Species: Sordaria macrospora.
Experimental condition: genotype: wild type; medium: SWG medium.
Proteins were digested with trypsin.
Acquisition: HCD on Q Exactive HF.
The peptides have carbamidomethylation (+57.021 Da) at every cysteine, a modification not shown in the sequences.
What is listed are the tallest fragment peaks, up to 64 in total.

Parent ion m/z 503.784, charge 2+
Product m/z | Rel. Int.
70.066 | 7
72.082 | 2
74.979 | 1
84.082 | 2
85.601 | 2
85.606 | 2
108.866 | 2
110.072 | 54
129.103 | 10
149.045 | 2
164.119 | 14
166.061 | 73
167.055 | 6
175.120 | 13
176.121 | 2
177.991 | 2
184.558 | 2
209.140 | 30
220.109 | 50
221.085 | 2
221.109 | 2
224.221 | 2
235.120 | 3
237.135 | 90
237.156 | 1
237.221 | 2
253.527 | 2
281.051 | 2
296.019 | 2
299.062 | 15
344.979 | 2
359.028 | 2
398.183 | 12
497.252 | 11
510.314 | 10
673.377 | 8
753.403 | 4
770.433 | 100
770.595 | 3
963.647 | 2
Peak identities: immonium P at 70.07, immonium V at 72.08, immonium H at 110.07, y1 at 175.12, y1 M+1 at 176.12, a2 at 209.14, internal-HP at 235.12, b2 at 237.14, internal-HPY at 398.18, b4 at 497.25, y4 at 510.31, y5 at 673.38, y6-NH3 at 753.40, y6 at 770.43
Rank 1: VHPYHVVR, probability 0.98
Modifications: none; Calculated mass: 1005.5508 Da; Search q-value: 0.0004; Taxon: Sordaria macrospora; Precursor neutral mass: 1005.553 Da